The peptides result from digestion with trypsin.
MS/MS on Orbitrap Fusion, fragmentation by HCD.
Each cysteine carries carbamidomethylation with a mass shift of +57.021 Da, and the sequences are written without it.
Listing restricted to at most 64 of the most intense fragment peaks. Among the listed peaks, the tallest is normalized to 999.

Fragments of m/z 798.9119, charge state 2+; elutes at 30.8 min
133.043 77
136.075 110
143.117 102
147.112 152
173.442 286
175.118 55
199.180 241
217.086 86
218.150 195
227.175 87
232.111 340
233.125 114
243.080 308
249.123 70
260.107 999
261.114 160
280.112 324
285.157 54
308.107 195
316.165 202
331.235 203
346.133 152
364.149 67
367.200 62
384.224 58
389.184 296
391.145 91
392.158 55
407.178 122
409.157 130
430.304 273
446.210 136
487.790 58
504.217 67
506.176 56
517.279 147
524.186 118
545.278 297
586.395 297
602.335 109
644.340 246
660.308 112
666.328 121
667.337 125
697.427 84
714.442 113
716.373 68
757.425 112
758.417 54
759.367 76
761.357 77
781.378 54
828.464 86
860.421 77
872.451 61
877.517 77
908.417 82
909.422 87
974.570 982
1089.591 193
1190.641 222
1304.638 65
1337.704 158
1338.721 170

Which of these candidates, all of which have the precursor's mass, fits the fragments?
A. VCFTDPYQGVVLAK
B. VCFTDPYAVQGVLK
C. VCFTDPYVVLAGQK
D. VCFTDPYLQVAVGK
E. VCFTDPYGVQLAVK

Pick A, VCFTDPYQGVVLAK.

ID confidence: confident, 99%
Interpreted peaks: [(147.11, "y1"), (218.15, "y2"), (331.24, "y3"), (430.30, "y4"), (586.40, "y6"), (714.44, "y7"), (877.52, "y8"), (974.57, "y9"), (487.79, "y9++"), (1089.59, "y10"), (1190.64, "y11"), (1337.70, "y12"), (260.11, "b2"), (407.18, "b3"), (697.43, "y7-NH3"), (232.11, "a2"), (249.12, "internal-FT"), (280.11, "internal-CF-CO"), (285.16, "internal-QGV"), (308.11, "internal-CF"), (364.15, "internal-FTD"), (384.22, "internal-QGVV"), (389.18, "internal-PYQ"), (391.15, "internal-CFT-H2O"), (409.16, "internal-CFT"), (524.19, "internal-CFTD"), (644.34, "internal-PYQGVV"), (133.04, "imm(C(cam))"), (136.08, "imm(Y)")]